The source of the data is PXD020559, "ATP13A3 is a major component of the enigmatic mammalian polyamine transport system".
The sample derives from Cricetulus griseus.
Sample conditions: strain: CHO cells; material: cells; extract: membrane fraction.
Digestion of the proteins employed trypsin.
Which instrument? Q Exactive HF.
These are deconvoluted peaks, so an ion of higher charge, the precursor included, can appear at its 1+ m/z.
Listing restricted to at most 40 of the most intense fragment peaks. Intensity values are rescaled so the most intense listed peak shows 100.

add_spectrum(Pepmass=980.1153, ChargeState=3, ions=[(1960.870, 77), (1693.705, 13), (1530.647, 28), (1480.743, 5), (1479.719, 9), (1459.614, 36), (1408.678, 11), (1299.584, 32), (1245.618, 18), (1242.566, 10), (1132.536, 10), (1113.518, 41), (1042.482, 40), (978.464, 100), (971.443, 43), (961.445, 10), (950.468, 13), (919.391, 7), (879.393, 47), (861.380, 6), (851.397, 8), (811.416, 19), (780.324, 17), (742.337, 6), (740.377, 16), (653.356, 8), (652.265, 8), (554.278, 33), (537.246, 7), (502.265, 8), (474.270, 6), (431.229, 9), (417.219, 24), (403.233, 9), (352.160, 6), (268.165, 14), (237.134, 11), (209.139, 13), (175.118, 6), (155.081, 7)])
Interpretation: HVN(deam)GQDQVVPGLYAC(cam)GEAAC(cam)ASVHGANR
Confidence: 0.98
Modifications: deamidation on N3, carbamidomethylation on C15 and carbamidomethylation on C20 | Calculated monoisotopic mass: 2937.3246 Da | Cleavages seen: 21 of 27
Ion assignments: 175.118 [y1+]; 417.219 [y4+]; 554.278 [y5+]; 740.377 [y7+]; 811.416 [y8+]; 971.443 [y9+]; 1042.482 [y10+]; 1113.518 [y11+]; 1242.566 [y12+]; 1299.584 [y13+]; 1459.614 [y14+]; 1530.647 [y15+]; 1693.705 [y16+]; 1960.870 [y19+]; 237.134 [b2+]; 352.160 [b3+]; 537.246 [b5+]; 652.265 [b6+]; 780.324 [b7+]; 879.393 [b8+]; 978.464 [b9+]; 1132.536 [b11+]; 1245.618 [b12+]; 1408.678 [b13+]; 1479.719 [b14+]; 861.380 [b8-H2O+]; 209.139 [a2+]; 851.397 [a8+]; 950.468 [a9+]; 155.081 [internal-PG]; 268.165 [internal-PGL]; 431.229 [internal-PGLY]; 502.265 [internal-PGLYA]